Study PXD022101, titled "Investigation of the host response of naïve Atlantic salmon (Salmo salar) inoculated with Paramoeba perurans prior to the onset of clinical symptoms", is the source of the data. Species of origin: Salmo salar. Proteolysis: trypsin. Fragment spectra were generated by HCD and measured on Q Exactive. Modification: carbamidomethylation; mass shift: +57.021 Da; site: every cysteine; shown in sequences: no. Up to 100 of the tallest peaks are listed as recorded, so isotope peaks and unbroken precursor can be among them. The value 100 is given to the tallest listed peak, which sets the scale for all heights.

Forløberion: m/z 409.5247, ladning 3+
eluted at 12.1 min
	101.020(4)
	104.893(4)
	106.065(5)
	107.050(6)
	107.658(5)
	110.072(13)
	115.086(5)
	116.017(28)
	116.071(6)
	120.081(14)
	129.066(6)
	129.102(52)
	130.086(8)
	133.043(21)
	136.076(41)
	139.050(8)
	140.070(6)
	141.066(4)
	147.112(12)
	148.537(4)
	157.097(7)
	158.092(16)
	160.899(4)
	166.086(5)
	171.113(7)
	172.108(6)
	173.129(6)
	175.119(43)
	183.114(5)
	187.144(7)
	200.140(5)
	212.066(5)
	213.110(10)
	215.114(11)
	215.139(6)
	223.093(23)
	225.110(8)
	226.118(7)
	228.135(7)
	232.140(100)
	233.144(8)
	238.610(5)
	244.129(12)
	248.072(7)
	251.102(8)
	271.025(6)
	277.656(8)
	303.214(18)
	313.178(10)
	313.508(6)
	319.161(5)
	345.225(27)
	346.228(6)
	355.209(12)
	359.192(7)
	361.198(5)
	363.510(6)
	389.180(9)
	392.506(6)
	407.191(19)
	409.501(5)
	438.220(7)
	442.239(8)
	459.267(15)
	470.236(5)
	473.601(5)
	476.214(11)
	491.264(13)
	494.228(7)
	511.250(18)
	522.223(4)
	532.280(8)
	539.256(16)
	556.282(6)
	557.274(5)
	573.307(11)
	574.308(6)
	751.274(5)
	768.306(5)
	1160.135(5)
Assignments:
* 175.12 = y1 +R
* 232.14 = y2 +G
* 345.23 = y3 +I
* 459.27 = y4 +N
* 573.31 = y5 +N
* 244.13 = b2 +KD
* 407.19 = b3 +Y
* 494.23 = b4 +S
* 768.31 = b6 +CN
* 158.09 = y1-NH3
* 215.11 = y2-NH3
* 442.24 = y4-NH3
* 556.28 = y5-NH3
* 226.12 = b2-H2O
* 389.18 = b3-H2O
* 476.21 = b4-H2O
* 238.61 = b4-H2O(2+)
* 751.27 = b6-NH3
* 171.11 = internal IG
* 200.14 = internal NI-CO
* 228.14 = internal NI
* 248.07 = internal SC
* 251.10 = internal YS
* 133.04 = C(cam) immonium
* 136.08 = Y immonium
* 233.14 = y2 iso1
* 346.23 = y3 iso1
* 574.31 = y5 iso1
Shortlist:
- KDYSCNNIGR (very high, 99%)
Theoretical neutral mass: 1225.5510 Da
Mass error: +1.1 ppm
Share of listed intensity explained: 48%
Organism: Salmo salar
Residues the ladder does not order: K1-D2